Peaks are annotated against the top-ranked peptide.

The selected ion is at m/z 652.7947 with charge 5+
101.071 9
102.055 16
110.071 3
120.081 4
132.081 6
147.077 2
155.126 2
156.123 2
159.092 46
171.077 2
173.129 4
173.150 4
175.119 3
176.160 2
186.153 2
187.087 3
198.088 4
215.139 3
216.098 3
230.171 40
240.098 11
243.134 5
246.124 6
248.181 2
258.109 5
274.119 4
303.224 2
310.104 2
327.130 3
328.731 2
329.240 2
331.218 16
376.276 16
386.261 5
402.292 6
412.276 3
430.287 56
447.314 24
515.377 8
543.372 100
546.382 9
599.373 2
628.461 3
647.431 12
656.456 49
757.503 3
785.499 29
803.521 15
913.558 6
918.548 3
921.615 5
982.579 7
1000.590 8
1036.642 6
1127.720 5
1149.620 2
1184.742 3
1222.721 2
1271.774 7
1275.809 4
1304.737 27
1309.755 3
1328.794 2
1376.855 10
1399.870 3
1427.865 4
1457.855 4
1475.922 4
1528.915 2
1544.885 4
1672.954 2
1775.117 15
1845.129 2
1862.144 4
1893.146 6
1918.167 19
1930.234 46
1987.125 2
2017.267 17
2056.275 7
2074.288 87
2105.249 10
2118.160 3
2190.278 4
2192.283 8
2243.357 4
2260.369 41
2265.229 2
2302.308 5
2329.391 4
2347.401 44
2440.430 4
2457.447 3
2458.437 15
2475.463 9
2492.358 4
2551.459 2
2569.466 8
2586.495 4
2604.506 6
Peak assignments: 376.276 y1, 447.314 y2, 546.382 y3, 647.431 y4, 803.521 y6, 918.548 y7, 1275.809 y8, 1376.855 y9, 1475.922 y10, 1930.234 y12, 2017.267 y13, 2074.288 y14, 2260.369 y15, 2347.401 y16, 2475.463 y17, 2604.506 y18, 331.218 b1, 430.287 b2, 543.372 b3, 656.456 b4, 785.499 b5, 913.558 b6, 1000.590 b7, 2457.447 b16, 2056.275 y14-H2O, 2243.357 y15-NH3, 2329.391 y16-H2O, 2458.437 y17-NH3, 2586.495 y18-H2O, 412.276 b2-H2O, 982.579 b7-H2O, 2440.430 b16-NH3, 303.224 a1, 402.292 a2, 515.377 a3, 628.461 a4, 757.503 a5, 198.088 int(QS-H2O), 215.139 int(IE-CO), 216.098 int(QS), 240.098 int(EQ-H2O), 243.134 int(IE), 246.124 int(SW-CO), 258.109 int(EQ), 274.119 int(SW), 599.373 int(GSPK[TMT6plex]), 1127.720 int(PK[TMT6plex]VTK[TMT6plex]D), 101.071 imm Q, 102.055 imm E, 159.092 imm W, 230.171 whole tag
Rank 1: [TMT6plex]-TVIIEQSWGSPK[TMT6plex]VTK[TMT6plex]DGVTVAK[TMT6plex] (99%)
PTMs: a TMT 6/10/11-plex tag on the N-terminus, a TMT 6/10/11-plex tag on K12, a TMT 6/10/11-plex tag on K15 and a TMT 6/10/11-plex tag on K22
Elemental formula: C137[13C]16H255N31[15N]4O41
Calculated monoisotopic mass: 3258.9363 Da
Mass error: +0.3 ppm
Explained intensity: 79%
Bonds covered: 19 of 21
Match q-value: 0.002
Source protein: 60 kDa heat shock protein, mitochondrial (HSPD1, P10809)
Taxon: Homo sapiens
Neutral mass: 3258.937 Da
Residues whose order the peaks leave open: P11-K12, G17-V18

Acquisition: Sampled organism(s): Homo sapiens. Sample details: strain: iPSC line with NKX2-1 GFP and SFTPC tdTomato reporters; material: iPSC-derived alveolar epithelial type 2 cells; genotype: doxycycline-inducible KRAS G12D in AAVS1; extract: whole proteome; tmt mix: doxycycline vs vehicle. Digest: trypsin. Acquired on Q Exactive HF-X. Multiply charged fragments may be listed at their singly charged m/z, since the data were charge-deconvoluted.